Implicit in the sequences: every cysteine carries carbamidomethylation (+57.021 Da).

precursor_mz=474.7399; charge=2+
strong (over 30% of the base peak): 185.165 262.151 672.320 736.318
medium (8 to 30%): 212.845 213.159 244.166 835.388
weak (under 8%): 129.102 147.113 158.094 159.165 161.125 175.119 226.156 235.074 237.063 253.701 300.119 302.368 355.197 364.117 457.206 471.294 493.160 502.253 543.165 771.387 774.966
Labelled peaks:
- y1, 147.113
- y2, 244.166
- y4, 502.253
- y6, 736.318
- y7, 835.388
- b2, 213.159
- y1-H2O, 129.102
- y2-H2O, 226.156
- y3-H2O, 355.197
- y6-CH4SO, 672.320
- y7-CH4SO, 771.387
- a2, 185.165
- internal SM[Oxidation], 235.074
- internal SM[Oxidation]E, 364.117
- internal SM[Oxidation]EE, 493.160
Leading candidate: IVSM[Oxidation]EEPK
Match confidence: almost certain
Also possible: n/a
Modified residues: oxidation on M4
Monoisotopic mass: 947.4634 Da
Cleavages seen: 5 of 7
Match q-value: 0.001
Precursor neutral mass: 947.465 Da
Residues the ladder does not order: S3-M4

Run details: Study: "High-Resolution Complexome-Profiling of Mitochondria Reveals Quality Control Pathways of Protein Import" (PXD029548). The biological material was derived from Saccharomyces cerevisiae. Mitochondria (1 mg) isolated by differential centrifugation, solubilised in 1% digitonin, separated by blue native gradient PAGE, cryo-sliced (300 µm); slices digested and analysed by LC-MS/MS on an Orbitrap Exploris 480. Sample details: material: isolated mitochondria; extract: digitonin-solubilised protein complexes, blue native gel slice; fraction: gel slice 113. The peptides come from proteins digested with trypsin. The data come from Orbitrap Exploris 480.